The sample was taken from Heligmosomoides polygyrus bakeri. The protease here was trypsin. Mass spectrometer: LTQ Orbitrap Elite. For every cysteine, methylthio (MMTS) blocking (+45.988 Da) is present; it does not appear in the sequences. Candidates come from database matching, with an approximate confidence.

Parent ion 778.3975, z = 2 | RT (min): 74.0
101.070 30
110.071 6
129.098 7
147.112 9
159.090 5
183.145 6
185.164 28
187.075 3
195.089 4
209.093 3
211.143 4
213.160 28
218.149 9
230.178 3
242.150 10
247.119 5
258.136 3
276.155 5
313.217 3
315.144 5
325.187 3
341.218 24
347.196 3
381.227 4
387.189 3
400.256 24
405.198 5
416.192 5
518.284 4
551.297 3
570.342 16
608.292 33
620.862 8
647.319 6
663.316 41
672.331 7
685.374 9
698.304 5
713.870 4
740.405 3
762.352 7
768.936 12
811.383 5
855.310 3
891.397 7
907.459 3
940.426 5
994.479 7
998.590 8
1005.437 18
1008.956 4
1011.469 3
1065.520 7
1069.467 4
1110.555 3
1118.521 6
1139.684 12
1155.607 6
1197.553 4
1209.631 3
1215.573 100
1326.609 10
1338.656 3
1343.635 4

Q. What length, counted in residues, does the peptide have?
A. It contains 13 residues.

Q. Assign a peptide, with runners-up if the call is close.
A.
#1 VLQPINEDEIEEK | 0.99

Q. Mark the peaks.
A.
Q immonium	101.07
y1	147.11
a2	185.16
int(PI)	211.14
b2	213.16
int(LQ)	242.15
y2	276.16
int(PIN)	325.19
b3	341.22
y3-H2O	387.19
y3	405.20
y4	518.28
y10^2	608.29
y5	647.32
y11-H2O^2	663.32
int(PINEDE)	698.30
y6	762.35
y7	891.40
y8	1005.44
y9	1118.52
y10-H2O	1197.55
y10	1215.57
y11-NH3	1326.61
y11	1343.64

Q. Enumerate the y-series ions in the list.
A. y1, y2, y3, y4, y5, y6, y7, y8, y9, y10 and y11.

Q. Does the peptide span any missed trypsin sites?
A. Missed sites: 0.

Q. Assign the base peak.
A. Ion: y10. m/z: 1215.573. Corresponds to the last 10 residues (PINEDEIEEK), charge 1+.